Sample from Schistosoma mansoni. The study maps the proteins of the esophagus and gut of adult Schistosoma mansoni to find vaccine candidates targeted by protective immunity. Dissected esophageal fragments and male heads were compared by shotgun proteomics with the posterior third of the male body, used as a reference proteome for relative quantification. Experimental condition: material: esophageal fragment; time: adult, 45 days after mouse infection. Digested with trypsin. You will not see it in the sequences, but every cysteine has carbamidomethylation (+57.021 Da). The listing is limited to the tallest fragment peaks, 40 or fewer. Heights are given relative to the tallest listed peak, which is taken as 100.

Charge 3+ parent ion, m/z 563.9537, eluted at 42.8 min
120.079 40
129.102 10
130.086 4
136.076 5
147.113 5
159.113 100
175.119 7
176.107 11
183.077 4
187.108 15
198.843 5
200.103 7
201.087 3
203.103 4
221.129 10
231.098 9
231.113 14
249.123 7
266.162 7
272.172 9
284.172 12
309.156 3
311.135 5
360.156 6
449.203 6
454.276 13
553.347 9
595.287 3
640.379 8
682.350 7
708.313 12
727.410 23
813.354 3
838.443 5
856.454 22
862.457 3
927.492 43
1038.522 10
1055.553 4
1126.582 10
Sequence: SVFTEAQAESSVGLHK (99%)
Chemical formula: C73H116N20O26
Share of listed intensity explained: 84%
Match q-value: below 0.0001
Measured neutral mass: 1688.839 Da
Residues whose order the peaks leave open: S1-V2, F3-E5, G13-L14
Peak identities:
* 120.079 = Imm-F
* 129.102 = y1-18
* 130.086 = y1-17
* 147.113 = y1
* 159.113 = a2
* 183.077 = int. EA-18
* 187.108 = b2
* 200.103 = int. AQ
* 201.087 = int. EA
* 203.103 = int. TE-28
* 221.129 = int. FT-28
* 231.098 = int. TE
* 231.113 = int. FT-18
* 249.123 = int. FT
* 266.162 = y2-18
* 284.172 = y2
* 449.203 = int. FTEA
* 454.276 = y4
* 553.347 = y5
* 640.379 = y6
* 727.410 = y7
* 838.443 = y8-18
* 856.454 = y8
* 927.492 = y9
* 1038.522 = y10-17
* 1055.553 = y10
* 1126.582 = y11